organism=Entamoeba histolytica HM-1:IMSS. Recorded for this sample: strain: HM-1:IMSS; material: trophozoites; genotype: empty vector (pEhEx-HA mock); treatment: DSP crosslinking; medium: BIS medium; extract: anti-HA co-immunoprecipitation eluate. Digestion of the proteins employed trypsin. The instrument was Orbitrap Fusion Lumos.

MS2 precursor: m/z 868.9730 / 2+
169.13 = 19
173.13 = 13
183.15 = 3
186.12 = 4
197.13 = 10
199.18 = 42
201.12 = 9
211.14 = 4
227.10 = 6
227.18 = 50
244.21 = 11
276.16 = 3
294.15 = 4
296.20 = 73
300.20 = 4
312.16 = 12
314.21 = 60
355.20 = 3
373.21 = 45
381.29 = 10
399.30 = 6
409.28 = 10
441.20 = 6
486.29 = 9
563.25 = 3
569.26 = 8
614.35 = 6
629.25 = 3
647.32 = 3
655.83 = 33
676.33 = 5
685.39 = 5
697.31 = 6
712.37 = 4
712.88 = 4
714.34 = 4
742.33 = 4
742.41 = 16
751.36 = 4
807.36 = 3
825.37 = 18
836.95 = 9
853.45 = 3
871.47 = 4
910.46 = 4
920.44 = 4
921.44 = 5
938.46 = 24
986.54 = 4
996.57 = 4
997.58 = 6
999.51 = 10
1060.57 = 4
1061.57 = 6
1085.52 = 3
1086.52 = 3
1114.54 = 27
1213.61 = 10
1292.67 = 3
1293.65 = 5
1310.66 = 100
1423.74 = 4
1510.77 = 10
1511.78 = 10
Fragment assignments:
* 1310.66 = y12
* 296.20 = b3-H2O
* 314.21 = b3
* 227.18 = b2
* 373.21 = y3
* 199.18 = a2
* 655.83 = y12^2
* 1114.54 = y10
* 169.13 = PV-CO internal
* 742.41 = y7
* 173.13 = LS-CO internal
* 312.16 = PVD internal
* 1511.78 = y14 13C
* 999.51 = y9
* 1213.61 = y11
* 1510.77 = y14
* 409.28 = b4-H2O
* 197.13 = PV internal
* 486.29 = y4
* 201.12 = LS internal
* 569.26 = PVDEQ internal
* 441.20 = PVDE internal
* 614.35 = y5
* 227.10 = PE internal
* 685.39 = y6
* 712.88 = y13^2 13C
* 712.37 = y13^2
* 1423.74 = y13
* 211.14 = LP internal
* 853.45 = y8-NH3
* 276.16 = y2
* 647.32 = y12-NH3^2
* 183.15 = LP-CO internal
* 355.20 = y3-H2O
Rank 1: LLSLPVDEQGAQLPEK
P(correct): 99%
Modified residues: none | Calculated monoisotopic mass: 1735.9356 Da | Precursor mass error: -2.4 ppm | Share of listed intensity explained: 78% | Backbone bonds with an ion: 12 of 15 | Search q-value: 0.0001 | Source protein: Filopodin, putative (EHI_167130, C4LYB3) | Position in protein: 907-922 | Neutral mass: 1735.931 Da | Residues the ladder does not order: E8-Q9, E15-K16
Another precursor seems to contribute: KFGDDLPLVTINEM[Oxidation]K, 2+, precursor 868.45. Ions: y2 294.15, b5 563.25, b6 676.33, y6 751.36, y9 1060.57